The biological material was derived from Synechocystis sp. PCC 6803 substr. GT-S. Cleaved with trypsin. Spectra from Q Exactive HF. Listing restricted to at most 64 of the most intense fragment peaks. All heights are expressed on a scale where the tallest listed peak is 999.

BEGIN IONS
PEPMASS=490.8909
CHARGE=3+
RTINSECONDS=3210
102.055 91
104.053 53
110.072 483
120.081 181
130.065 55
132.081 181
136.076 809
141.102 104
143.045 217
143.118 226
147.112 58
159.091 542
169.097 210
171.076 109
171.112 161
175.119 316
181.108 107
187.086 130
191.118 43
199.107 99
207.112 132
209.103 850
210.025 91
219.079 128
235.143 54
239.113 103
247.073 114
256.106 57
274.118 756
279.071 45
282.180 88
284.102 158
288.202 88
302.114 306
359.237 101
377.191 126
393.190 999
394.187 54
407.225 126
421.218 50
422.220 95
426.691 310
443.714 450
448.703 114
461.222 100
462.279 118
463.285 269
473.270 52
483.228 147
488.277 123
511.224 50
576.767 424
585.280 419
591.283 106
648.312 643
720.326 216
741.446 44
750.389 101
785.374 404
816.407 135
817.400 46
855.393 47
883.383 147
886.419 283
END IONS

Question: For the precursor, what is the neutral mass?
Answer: The calculation (m/z − 1.00728) × 3 returns 1469.651 Da.

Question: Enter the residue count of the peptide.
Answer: Peptide length = 11 residues.

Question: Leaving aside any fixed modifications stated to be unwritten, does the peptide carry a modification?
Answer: Yes. The peptide carries the following: carbamidomethylation on C7.

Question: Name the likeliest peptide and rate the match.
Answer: DWWPTHC(cam)EALR (very high, 99%)

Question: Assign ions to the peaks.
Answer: 175.12 (y1+) | 288.20 (y2+) | 359.24 (y3+) | 488.28 (y4+) | 648.31 (y5+) | 785.37 (y6+) | 393.19 (y6++) | 886.42 (y7+) | 443.71 (y7++) | 585.28 (y9++) | 302.11 (b2+) | 576.77 (y9-NH3++) | 284.10 (b2-H2O+) | 274.12 (a2+) | 171.11 (int PT-CO) | 199.11 (int PT) | 239.11 (int TH) | 102.06 (immonium E) | 110.07 (immonium H) | 159.09 (immonium W)

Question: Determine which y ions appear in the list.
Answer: y1, y2, y3, y4, y5, y6, y7 and y9.